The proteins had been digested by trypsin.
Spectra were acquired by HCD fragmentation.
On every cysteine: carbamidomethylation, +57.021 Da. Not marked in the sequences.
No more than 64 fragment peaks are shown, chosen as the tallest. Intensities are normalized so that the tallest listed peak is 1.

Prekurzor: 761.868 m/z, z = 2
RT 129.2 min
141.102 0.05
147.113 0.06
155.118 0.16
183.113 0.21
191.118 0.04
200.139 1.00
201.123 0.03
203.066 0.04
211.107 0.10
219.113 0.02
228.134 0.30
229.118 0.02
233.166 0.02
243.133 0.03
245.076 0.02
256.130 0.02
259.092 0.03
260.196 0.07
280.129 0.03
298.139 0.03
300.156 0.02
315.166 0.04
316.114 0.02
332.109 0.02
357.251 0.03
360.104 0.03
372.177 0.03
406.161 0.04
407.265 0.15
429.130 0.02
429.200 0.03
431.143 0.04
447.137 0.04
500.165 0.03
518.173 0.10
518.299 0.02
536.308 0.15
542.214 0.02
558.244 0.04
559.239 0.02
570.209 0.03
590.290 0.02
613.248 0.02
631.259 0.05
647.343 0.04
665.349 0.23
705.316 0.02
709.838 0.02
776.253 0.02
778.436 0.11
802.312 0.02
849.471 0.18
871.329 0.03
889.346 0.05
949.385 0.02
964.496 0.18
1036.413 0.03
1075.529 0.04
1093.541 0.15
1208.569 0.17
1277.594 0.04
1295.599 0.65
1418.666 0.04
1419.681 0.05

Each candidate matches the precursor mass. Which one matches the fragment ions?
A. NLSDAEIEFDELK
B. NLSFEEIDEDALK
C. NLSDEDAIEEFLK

The answer is C. Series b and y, matched ions: 7 for A, 6 for B and 14 for C.

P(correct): 99%
Peak annotations: 147.113 is y1 | 183.113 is int(LS-H2O) | 200.139 is a2 | 201.123 is int(LS) | 203.066 is int(SD) | 211.107 is b2-NH3 | 228.134 is b2 | 243.133 is int(IE) | 245.076 is int(DE) | 259.092 is int(EE) | 260.196 is y2 | 298.139 is b3-NH3 | 300.156 is int(DAI) | 315.166 is b3 | 316.114 is int(EDA) | 332.109 is int(SDE) | 360.104 is int(DED) | 372.177 is int(IEE) | 406.161 is int(EEF) | 407.265 is y3 | 429.200 is int(EDAI) | 431.143 is int(DEDA) | 447.137 is int(SDED) | 518.299 is y4-H2O | 536.308 is y4 | 542.214 is b5-NH3 | 559.239 is b5 | 647.343 is y5-H2O | 665.349 is y5 | 778.436 is y6 | 849.471 is y7 | 964.496 is y8 | 1075.529 is y9-H2O | 1093.541 is y9 | 1208.569 is y10 | 1277.594 is y11-H2O | 1295.599 is y11